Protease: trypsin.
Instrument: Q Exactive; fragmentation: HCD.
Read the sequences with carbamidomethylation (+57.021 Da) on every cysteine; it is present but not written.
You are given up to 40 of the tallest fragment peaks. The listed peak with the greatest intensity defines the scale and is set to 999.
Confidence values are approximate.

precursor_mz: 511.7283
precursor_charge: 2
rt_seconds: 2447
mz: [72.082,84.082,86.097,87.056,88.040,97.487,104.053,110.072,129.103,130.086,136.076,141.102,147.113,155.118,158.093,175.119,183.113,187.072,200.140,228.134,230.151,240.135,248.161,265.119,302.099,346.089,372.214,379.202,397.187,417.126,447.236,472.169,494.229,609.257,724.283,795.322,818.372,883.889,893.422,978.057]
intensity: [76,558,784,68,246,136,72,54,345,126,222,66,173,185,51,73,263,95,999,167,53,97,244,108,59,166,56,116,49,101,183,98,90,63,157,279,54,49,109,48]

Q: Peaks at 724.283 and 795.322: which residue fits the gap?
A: The gap comes to 71.039. The residue that fits is alanine (A), residue mass 71.037.

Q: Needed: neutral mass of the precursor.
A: Neutral mass: 1021.442 Da; formula: (m/z − 1.00728) × 2.

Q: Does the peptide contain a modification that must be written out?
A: No, none to report.

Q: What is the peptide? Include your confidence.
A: NLADDDMTK (0.99)

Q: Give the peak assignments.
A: 147.11: y1 | 248.16: y2 | 379.20: y3 | 494.23: y4 | 609.26: y5 | 724.28: y6 | 795.32: y7 | 228.13: b2 | 129.10: y1-H2O | 130.09: y1-NH3 | 230.15: y2-H2O | 87.06: a1 | 200.14: a2 | 187.07: int(AD) | 302.10: int(ADD) | 346.09: int(DDD) | 417.13: int(ADDD) | 84.08: imm K-NH3 | 86.10: imm L/I | 88.04: imm D | 104.05: imm M

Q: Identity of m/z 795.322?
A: m/z: 795.322 | Ion: y7 | Description: the last 7 residues (ADDDMTK), charge 1+

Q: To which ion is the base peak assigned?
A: Identity of m/z 200.140: a2 - the first 2 residues (NL), charge 1+, minus CO.